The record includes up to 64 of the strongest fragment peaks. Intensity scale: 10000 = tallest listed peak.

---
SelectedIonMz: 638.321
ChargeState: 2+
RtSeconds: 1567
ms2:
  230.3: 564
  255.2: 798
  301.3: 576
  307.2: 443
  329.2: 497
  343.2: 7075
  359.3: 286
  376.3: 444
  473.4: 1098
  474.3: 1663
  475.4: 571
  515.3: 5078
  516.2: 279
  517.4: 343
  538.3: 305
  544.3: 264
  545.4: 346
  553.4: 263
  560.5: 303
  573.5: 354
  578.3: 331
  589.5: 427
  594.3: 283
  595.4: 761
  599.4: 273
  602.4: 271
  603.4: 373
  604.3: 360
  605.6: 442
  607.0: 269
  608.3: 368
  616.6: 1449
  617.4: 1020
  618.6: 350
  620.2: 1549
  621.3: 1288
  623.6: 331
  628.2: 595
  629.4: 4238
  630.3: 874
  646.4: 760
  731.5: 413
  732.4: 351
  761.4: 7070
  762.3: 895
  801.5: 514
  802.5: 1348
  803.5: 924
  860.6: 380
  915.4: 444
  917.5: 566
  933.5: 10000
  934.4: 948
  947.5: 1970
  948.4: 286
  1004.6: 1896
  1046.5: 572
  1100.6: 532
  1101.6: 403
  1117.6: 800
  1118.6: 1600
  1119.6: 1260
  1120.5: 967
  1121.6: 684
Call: [TMT6plex]-VSTEN[Deamidated]GDAPR, probability 0.99
Bond coverage: 6 of 9; Measured neutral mass: 1274.627 Da
Assignments: [(933.5, "b7"), (343.2, "y3"), (761.4, "b5"), (515.3, "y5"), (629.4, "precursor-H2O++"), (947.5, "y9"), (1004.6, "b8"), (474.3, "y9++"), (934.4, "b7 isotope"), (762.3, "b5 isotope"), (630.3, "y6"), (255.2, "y2-NH3"), (646.4, "b4"), (301.3, "a1"), (801.5, "b6-NH3"), (329.2, "b1"), (915.4, "b7-H2O"), (517.4, "b3"), (948.4, "y9 isotope"), (516.2, "y5 isotope")]

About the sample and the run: The sample originates from Homo sapiens. Digest: trypsin. The spectra come from Orbitrap Fusion Lumos, and fragmentation was by CID. The fragment scans are low resolution (about ±0.5 m/z).